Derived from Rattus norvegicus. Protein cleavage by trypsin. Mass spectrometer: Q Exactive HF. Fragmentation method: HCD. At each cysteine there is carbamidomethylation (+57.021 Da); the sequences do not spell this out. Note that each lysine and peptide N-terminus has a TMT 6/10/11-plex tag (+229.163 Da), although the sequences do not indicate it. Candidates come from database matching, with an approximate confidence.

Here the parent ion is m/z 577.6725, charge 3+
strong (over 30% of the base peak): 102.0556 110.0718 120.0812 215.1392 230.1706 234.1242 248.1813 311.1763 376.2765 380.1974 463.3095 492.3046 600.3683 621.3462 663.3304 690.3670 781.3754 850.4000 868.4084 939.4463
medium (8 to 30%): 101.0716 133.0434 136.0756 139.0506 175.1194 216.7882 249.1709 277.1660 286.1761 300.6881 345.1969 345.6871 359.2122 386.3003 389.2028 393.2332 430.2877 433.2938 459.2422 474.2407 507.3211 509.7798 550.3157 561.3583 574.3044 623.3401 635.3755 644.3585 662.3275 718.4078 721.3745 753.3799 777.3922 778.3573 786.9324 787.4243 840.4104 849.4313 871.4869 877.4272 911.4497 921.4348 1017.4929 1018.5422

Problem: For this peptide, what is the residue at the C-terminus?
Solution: Residue: lysine (K).

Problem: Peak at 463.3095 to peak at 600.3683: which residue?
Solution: It works out to 137.0588, which fits histidine (H) (residue mass 137.0589).

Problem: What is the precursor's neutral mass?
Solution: From (m/z − 1.00728) × 3 we get 1729.996 Da.

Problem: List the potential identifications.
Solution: AQQSLNFIHSK - 99%

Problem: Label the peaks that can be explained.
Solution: imm Q (101.07) | imm H (110.07) | imm F (120.08) | whole tag (230.17) | y3++ (300.69) | y1 (376.28) | y2 (463.31) | y3 (600.37) | b4 (644.36) | b6 (871.49)

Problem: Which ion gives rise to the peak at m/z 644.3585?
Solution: The annotation at m/z 644.3585 is b4, which stands for the first 4 residues (AQQS), charge 1+.